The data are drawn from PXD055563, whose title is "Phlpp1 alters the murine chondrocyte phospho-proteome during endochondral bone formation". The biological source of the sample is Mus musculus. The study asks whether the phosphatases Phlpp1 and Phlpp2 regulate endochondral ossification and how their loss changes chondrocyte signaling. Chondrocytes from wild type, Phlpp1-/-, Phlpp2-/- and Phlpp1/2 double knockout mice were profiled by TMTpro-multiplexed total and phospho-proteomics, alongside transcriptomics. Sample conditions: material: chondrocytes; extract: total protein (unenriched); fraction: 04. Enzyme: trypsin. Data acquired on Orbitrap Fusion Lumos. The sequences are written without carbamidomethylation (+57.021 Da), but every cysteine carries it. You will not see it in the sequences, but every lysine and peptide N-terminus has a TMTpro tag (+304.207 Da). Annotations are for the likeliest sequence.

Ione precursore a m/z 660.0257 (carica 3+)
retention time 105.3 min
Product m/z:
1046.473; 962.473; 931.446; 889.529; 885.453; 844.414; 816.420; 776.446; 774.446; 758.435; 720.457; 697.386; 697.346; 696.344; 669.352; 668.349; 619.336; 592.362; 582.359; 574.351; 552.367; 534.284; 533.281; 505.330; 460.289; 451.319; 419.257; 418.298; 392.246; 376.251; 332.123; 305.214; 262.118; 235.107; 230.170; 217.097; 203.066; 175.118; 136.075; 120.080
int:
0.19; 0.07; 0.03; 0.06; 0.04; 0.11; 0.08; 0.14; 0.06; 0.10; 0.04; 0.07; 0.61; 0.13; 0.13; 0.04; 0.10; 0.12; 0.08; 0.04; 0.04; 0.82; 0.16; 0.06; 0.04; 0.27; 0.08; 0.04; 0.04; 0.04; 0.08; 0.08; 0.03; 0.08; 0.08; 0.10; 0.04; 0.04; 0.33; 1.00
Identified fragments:
120.080,immonium F
451.319,y1
776.446,b5
592.362,b3
758.435,b5-H2O
582.359,y2
305.214,cleaved tag
697.386,y3
505.330,b2
889.529,b6
574.351,b3-H2O
392.246,b1
885.453,y5
262.118,FGG internal
Putative IDs:
- SISPSIFGGMDMK: 99%
Elemental formula: C75[13C]14H146N16[15N]4O25S2
Calculated mass: 1977.0561 Da
Precursor mass error: -0.4 ppm
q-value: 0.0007
Order taken from the database: P4-S5, F7-G8, G9-M10